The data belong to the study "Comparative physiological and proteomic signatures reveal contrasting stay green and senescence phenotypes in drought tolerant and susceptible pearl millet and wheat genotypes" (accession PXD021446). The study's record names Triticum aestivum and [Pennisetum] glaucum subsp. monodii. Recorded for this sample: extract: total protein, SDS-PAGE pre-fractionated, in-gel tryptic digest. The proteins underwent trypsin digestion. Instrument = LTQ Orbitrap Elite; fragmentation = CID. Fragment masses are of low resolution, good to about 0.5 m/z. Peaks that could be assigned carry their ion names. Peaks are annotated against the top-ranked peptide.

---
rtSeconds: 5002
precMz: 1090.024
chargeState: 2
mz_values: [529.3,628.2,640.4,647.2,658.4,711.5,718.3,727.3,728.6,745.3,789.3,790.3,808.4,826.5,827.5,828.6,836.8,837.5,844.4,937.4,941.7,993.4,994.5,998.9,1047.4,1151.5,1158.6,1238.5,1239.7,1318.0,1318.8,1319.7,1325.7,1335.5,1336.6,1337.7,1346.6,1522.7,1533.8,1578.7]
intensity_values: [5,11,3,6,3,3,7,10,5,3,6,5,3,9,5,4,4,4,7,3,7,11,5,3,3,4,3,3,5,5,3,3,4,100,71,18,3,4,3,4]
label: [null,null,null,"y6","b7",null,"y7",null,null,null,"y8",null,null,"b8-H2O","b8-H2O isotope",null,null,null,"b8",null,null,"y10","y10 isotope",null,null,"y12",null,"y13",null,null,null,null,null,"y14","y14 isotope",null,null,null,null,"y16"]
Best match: VVVSESGWPSASGFAATADNAR
Confidence in the match: good
Calculated monoisotopic mass: 2178.0342 Da
Observed mass: 2178.033 Da